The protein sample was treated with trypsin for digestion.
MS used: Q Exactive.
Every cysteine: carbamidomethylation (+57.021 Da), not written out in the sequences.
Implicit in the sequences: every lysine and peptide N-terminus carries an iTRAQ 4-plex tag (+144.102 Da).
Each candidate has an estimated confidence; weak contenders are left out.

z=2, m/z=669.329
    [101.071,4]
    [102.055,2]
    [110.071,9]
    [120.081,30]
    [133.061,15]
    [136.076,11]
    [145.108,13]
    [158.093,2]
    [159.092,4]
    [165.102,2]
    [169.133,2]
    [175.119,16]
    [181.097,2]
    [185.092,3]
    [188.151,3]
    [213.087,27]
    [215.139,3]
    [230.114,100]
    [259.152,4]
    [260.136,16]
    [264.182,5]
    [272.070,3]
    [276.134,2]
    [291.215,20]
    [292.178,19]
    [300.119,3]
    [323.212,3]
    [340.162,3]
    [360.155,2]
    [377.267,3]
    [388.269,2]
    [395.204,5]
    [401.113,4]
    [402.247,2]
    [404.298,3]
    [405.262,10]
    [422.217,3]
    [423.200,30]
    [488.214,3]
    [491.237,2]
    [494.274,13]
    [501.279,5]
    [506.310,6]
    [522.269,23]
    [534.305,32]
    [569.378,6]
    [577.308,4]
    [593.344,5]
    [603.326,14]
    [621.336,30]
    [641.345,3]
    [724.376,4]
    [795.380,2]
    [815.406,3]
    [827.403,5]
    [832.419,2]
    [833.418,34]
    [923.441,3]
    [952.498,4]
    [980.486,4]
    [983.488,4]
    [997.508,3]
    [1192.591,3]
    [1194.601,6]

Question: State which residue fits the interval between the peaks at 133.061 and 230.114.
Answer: A residue mass of 97.053, that of proline (P), matches the observed gap of 97.053.

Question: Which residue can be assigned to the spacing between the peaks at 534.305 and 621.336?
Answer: Peak-to-peak difference 87.031; matches serine (S), residue mass 87.032.

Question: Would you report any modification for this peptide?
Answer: No.

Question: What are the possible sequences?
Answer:
* FLESPDFQPN 99%

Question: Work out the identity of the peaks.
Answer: 133.061 y1; 230.114 y2; 292.178 b1; 405.262 b2; 534.305 b3; 621.336 b4; 833.418 b6; 980.486 b7; 213.087 y2-NH3; 340.162 y3-H2O; 488.214 y4-NH3; 603.326 b4-H2O; 815.406 b6-H2O; 264.182 a1; 377.267 a2; 506.310 a3; 593.344 a4; 185.092 SP internal; 276.134 FQ internal; 300.119 SPD internal; 360.155 PDF internal; 101.071 immonium Q; 102.055 immonium E; 120.081 immonium F; 145.108 whole tag